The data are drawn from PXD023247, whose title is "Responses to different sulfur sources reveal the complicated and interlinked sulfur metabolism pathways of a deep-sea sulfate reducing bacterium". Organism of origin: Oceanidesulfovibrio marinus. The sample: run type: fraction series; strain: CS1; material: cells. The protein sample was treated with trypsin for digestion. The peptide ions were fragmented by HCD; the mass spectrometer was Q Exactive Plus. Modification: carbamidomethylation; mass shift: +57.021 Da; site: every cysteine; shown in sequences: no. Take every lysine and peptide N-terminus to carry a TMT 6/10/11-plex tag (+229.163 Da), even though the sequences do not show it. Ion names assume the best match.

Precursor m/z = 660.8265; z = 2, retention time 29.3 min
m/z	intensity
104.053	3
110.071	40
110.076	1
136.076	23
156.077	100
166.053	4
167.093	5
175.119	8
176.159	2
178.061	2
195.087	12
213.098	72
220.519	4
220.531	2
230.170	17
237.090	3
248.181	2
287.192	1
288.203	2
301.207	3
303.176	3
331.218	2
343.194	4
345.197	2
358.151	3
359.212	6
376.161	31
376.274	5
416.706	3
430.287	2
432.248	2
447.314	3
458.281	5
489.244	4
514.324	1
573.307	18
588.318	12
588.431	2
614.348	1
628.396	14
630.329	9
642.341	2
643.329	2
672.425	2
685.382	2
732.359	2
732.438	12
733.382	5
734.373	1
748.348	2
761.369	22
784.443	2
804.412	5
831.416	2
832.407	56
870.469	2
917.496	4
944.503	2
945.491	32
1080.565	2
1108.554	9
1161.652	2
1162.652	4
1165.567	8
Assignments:
m/z 156.077: y1 +H
m/z 213.098: y2 +G
m/z 376.161: y3 +Y
m/z 489.244: y4 +I
m/z 748.348: y7 +GMA
m/z 359.212: b1 +E
m/z 458.281: b2 +V
m/z 573.307: b3 +D
m/z 630.329: b4 +G
m/z 761.369: b5 +M
m/z 832.407: b6 +A
m/z 945.491: b7 +I
m/z 1108.554: b8 +Y
m/z 1165.567: b9 +G
m/z 195.087: y2-H2O
m/z 358.151: y3-H2O
m/z 331.218: a1
m/z 430.287: a2
m/z 804.412: a6
m/z 917.496: a7
m/z 1080.565: a8
m/z 104.053: imm. M
m/z 110.071: imm. H
m/z 136.076: imm. Y
m/z 230.170: whole tag
Peptide candidates:
- EVDGMAIYGH | 0.99
Precursor mass error: +0.1 ppm
Share of listed intensity explained: 78%
Cleavages seen: 9 of 9
Specificity: one end was not made by the enzyme
Stretches of unproven order: none